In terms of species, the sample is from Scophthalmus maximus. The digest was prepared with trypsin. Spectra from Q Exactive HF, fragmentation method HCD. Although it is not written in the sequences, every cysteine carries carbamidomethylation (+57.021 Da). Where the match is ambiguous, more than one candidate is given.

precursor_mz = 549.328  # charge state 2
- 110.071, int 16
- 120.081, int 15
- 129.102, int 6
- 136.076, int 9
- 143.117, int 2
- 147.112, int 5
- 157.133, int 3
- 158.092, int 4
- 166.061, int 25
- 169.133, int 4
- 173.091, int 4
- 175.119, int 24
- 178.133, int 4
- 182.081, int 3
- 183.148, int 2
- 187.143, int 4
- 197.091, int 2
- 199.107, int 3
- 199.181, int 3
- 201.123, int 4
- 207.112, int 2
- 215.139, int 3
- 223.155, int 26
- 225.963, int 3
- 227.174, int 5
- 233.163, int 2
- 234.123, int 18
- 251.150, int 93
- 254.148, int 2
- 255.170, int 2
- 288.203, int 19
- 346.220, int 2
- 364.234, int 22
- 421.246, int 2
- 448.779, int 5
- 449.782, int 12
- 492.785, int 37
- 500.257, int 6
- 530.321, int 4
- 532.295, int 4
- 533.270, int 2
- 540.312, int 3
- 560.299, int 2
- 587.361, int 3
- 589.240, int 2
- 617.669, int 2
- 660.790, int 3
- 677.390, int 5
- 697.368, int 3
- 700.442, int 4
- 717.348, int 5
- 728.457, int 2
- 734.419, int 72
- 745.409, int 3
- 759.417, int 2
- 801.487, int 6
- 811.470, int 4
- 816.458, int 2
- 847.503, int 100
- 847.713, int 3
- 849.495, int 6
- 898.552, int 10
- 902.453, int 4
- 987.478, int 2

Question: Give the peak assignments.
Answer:
mz,ion
110.071,imm. H
120.081,imm. F
158.092,y1-NH3+
175.119,y1+
223.155,a2+
251.150,b2+
288.203,y2+
346.220,b3-H2O+
364.234,b3+
492.785,y8++
734.419,y6+
847.503,y7+

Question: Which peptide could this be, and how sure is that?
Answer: {"LHIGFIEIR": "99%"}

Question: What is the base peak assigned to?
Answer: The m/z 847.503 peak is y7+, meaning the last 7 residues (IGFIEIR), charge 1+.

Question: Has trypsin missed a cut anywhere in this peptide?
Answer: The peptide contains none.